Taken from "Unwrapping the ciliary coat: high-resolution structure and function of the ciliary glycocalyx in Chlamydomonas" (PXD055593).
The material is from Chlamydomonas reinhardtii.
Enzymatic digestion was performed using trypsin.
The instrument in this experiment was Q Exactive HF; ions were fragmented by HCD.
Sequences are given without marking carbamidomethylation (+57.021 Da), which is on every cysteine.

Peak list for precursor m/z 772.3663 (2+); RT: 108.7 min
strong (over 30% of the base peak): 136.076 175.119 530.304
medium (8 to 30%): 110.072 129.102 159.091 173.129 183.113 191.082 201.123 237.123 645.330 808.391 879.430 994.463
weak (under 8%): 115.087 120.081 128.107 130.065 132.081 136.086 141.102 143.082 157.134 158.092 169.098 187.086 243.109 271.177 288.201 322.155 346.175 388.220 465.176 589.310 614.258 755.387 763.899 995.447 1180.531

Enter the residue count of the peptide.
Residue count: 13.

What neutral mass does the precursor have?
1542.718 Da, from (m/z − 1.00728) × 2.

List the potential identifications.
VTYWDAYDGNAIR (confidence 99%)

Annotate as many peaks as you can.
136.076 [imm. Y] | 158.092 [y1-17] | 159.091 [imm. W] | 173.129 [a2] | 175.119 [y1] | 183.113 [b2-18] | 201.123 [b2] | 243.109 [internal GNA] | 271.177 [y2-17] | 288.201 [y2] | 346.175 [b3-18] | 465.176 [internal YWD] | 530.304 [y5] | 645.330 [y6] | 808.391 [y7] | 879.430 [y8] | 994.463 [y9] | 1180.531 [y10]

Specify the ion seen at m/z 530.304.
m/z 530.304 is due to y5, that is, the last 5 residues (GNAIR), charge 1+.

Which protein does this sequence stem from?
Cilia- and flagella-associated protein 52 (CFAP52, A8ILK1), residues 516 to 528; the same sequence is also encoded elsewhere (other genes: 1).

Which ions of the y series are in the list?
y1, y2, y5, y6, y7, y8, y9 and y10.